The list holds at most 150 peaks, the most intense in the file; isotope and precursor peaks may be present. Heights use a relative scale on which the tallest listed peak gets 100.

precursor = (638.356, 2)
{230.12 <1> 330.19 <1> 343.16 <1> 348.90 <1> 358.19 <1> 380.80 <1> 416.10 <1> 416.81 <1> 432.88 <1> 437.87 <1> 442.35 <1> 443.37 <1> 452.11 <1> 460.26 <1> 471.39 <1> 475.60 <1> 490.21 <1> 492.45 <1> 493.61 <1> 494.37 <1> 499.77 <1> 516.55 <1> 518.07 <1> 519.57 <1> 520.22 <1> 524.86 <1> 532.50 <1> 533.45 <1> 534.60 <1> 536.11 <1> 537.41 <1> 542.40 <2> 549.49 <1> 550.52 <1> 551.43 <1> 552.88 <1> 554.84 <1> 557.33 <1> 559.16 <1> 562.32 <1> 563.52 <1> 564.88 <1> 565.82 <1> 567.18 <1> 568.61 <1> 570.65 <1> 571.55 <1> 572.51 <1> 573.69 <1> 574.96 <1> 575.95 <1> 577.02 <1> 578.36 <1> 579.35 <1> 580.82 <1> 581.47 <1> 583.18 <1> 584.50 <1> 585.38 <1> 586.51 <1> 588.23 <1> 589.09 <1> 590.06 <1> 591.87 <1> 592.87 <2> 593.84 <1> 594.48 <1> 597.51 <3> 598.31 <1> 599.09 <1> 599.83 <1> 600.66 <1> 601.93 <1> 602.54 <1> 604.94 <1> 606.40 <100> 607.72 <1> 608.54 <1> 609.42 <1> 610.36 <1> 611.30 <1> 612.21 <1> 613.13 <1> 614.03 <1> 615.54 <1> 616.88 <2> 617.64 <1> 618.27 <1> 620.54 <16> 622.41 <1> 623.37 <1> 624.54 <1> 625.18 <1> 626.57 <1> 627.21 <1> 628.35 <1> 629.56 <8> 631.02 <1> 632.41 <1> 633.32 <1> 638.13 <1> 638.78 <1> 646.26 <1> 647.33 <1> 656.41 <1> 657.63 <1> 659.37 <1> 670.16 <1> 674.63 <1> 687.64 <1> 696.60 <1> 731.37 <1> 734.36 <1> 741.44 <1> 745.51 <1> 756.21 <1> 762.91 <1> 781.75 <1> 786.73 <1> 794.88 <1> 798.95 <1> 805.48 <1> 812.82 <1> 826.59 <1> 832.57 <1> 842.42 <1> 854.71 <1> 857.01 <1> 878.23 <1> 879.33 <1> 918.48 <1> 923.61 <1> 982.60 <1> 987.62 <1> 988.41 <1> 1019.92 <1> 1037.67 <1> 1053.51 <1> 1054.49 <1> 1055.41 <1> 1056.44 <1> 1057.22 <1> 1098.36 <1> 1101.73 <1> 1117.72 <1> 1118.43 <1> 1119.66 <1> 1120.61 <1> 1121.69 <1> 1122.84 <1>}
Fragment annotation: nothing assigned
Best candidate: unassigned

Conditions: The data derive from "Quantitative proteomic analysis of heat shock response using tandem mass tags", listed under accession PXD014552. The sample derives from Saccharomyces cerevisiae. Fragment masses are of low resolution, good to about 0.5 m/z.